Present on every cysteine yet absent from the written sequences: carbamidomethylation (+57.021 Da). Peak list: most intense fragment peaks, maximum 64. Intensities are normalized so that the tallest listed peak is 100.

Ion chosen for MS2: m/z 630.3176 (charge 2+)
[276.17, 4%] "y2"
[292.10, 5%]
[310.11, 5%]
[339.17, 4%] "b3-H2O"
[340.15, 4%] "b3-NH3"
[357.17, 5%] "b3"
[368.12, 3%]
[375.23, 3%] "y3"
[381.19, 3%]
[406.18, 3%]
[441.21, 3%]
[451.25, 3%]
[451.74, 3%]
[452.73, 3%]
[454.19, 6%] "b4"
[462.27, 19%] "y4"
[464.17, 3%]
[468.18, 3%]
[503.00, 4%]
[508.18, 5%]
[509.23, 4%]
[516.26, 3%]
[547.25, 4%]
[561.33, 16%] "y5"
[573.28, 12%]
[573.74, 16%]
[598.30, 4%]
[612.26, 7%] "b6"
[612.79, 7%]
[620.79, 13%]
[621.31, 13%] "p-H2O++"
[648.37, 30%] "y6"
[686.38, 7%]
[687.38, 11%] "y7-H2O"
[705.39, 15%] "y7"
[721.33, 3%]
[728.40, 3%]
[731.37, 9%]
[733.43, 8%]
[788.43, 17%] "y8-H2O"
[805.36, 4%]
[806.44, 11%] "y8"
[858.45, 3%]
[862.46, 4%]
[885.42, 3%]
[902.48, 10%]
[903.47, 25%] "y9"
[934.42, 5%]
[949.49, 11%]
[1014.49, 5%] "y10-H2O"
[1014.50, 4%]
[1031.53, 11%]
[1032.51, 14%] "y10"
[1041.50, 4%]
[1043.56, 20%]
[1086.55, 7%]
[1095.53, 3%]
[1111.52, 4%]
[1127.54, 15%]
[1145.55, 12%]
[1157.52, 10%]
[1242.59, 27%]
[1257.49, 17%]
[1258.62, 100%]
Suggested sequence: INEN(-17.03)TGSVSVTR (fairly confident, 90%)
Share of listed intensity explained: 33%; From protein: Cadherin-13 (CDH13, P55290); Residues: 190-201; Residues whose order the peaks leave open: I1-N2, T11-R12

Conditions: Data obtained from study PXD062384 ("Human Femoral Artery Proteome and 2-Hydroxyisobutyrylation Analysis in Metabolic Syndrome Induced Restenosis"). The sample was taken from Homo sapiens. enzyme=trypsin. MS/MS acquired on timsTOF Pro. Fragments with a clear isotope pattern were recalculated as singly charged ions.